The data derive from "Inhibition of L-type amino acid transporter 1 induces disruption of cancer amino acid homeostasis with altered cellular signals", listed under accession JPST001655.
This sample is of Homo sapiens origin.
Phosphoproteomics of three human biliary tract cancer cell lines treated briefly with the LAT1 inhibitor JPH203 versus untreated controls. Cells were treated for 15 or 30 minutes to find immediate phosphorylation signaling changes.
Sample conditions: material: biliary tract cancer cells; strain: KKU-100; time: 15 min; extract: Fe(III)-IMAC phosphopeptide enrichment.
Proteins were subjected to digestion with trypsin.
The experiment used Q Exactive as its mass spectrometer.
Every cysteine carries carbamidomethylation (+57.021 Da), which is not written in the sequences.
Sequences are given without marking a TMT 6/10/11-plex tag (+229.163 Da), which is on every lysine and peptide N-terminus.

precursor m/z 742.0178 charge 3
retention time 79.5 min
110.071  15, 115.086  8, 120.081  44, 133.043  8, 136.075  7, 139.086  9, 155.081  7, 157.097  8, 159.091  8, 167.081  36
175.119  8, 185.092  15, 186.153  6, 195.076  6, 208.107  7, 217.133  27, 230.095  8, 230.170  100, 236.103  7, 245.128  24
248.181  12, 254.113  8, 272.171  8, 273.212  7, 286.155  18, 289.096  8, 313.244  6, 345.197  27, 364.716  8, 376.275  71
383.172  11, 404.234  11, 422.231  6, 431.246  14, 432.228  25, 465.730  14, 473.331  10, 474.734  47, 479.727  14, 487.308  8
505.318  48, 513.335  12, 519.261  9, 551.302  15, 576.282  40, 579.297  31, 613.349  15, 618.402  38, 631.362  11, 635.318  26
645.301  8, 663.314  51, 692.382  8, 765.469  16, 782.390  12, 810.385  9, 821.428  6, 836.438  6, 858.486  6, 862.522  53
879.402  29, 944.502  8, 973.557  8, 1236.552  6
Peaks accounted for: 120.081 -> F immonium | 133.043 -> C(cam) immonium | 217.133 -> int PF-CO | 230.170 -> cleaved tag | 245.128 -> int PF | 289.096 -> int CQ | 345.197 -> b1+ | 376.275 -> y1+ | 404.234 -> a2+ | 432.228 -> b2+ | 487.308 -> y2-H2O+ | 505.318 -> y2+ | 519.261 -> b3+ | 576.282 -> b4+ | 618.402 -> y3+ | 635.318 -> a5+ | 645.301 -> b5-H2O+ | 663.314 -> b5+ | 765.469 -> y4+ | 782.390 -> a6+ | 810.385 -> b6+ | 862.522 -> y5+ | 879.402 -> b7-H3PO4+ | 973.557 -> y6-NH3+
Rank 1: DSSGSFS[+79.9663]PCQPFLEK
Probability correct: 0.99
Also possible: none
Mods: phosphorylation on S7 | Calculated monoisotopic mass: 2223.0325 Da | Explained intensity: 60% | Precursor neutral mass: 2223.032 Da | Order not fixed by the main ion series: S7-Q10